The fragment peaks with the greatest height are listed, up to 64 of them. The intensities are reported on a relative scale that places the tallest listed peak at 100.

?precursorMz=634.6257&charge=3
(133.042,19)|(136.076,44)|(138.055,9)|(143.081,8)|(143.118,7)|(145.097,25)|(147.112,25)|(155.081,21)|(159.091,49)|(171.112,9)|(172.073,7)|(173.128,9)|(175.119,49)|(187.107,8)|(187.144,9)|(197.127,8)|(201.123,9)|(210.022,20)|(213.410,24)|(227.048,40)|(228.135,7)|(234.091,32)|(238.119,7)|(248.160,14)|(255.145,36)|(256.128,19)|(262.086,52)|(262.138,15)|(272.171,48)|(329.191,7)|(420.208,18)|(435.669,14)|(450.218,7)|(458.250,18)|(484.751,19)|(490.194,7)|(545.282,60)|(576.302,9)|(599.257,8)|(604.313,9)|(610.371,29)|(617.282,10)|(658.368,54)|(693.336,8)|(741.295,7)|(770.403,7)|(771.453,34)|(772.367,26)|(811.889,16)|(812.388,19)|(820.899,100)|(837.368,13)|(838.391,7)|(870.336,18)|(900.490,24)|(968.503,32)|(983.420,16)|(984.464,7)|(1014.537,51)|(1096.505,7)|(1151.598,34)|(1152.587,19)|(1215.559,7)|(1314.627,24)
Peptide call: TC[+57.0215]PGTAM[+31.9898]HNEIISWPR (90%)
Chemical formula: C80H124N24O26S2 | Error: -0.4 ppm | Intensity explained: 62% | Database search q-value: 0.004 | Protein's organism: Dreissena polymorpha
What each peak is:
(133.042,19) (immonium C(cam))|(136.076,44) (?)|(138.055,9) (?)|(143.081,8) (?)|(143.118,7) (?)|(145.097,25) (?)|(147.112,25) (?)|(155.081,21) (PG internal)|(159.091,49) (immonium W)|(171.112,9) (?)|(172.073,7) (?)|(173.128,9) (IS-CO internal)|(175.119,49) (y1)|(187.107,8) (?)|(187.144,9) (?)|(197.127,8) (?)|(201.123,9) (IS internal)|(210.022,20) (?)|(213.410,24) (?)|(227.048,40) (?)|(228.135,7) (?)|(234.091,32) (a2)|(238.119,7) (PGT-H2O internal)|(248.160,14) (?)|(255.145,36) (y2-NH3)|(256.128,19) (PGT internal)|(262.086,52) (b2)|(262.138,15) (?)|(272.171,48) (y2)|(329.191,7) (?)|(420.208,18) (?)|(435.669,14) (b8-H2O^2+)|(450.218,7) (?)|(458.250,18) (y3)|(484.751,19) (?)|(490.194,7) (PGTAM[+31.9898] internal)|(545.282,60) (y4)|(576.302,9) (y9^2+)|(599.257,8) (?)|(604.313,9) (?)|(610.371,29) (?)|(617.282,10) (?)|(658.368,54) (y5)|(693.336,8) (y11^2+)|(741.295,7) (?)|(770.403,7) (?)|(771.453,34) (y6)|(772.367,26) (y13^2+)|(811.889,16) (y14-H2O^2+)|(812.388,19) (y14-NH3^2+)|(820.899,100) (y14^2+)|(837.368,13) (?)|(838.391,7) (?)|(870.336,18) (?)|(900.490,24) (y7)|(968.503,32) (?)|(983.420,16) (?)|(984.464,7) (?)|(1014.537,51) (y8)|(1096.505,7) (?)|(1151.598,34) (y9)|(1152.587,19) (?)|(1215.559,7) (?)|(1314.627,24) (y10)

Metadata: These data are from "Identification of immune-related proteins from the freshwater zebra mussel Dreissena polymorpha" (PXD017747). The sample was prepared from Dreissena polymorpha. Digestion enzyme: trypsin. Instrument | Q Exactive HF.